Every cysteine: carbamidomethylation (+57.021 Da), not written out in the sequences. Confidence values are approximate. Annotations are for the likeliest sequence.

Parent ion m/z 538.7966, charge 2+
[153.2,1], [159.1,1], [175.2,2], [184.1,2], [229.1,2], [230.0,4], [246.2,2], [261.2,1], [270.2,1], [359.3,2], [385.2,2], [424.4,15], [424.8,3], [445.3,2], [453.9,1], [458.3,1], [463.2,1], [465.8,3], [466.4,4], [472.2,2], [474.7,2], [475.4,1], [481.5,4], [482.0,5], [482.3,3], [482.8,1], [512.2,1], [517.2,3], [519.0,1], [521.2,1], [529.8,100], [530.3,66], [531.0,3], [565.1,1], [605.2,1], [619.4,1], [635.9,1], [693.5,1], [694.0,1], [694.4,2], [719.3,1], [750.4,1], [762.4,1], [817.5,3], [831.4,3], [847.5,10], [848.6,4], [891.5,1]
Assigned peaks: y(2)+ at 246.2; y(4)+ at 472.2; y(7)+ at 847.5; y(7)++ at 424.4; b(3)+ at 230.0; b(8)+ at 831.4; y(8)-H2O++ at 465.8; p-H2O++ at 529.8; y(7)+ isotope at 848.6
Best candidate: AGTPMFLLAR
Reliability: 0.99
Formula: C49H81N13O12S
Error: -5.7 ppm
Bond coverage: 3 of 9
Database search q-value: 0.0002
Residues the ladder does not order: A1-T3, P4-F6, A9-R10

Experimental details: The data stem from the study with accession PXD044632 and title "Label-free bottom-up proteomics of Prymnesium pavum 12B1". The analysed material came from Prymnesium parvum. Enzyme: trypsin. The instrument was Orbitrap Fusion, and the fragmentation method was CID. Expect fragment mass errors of up to 0.5 m/z.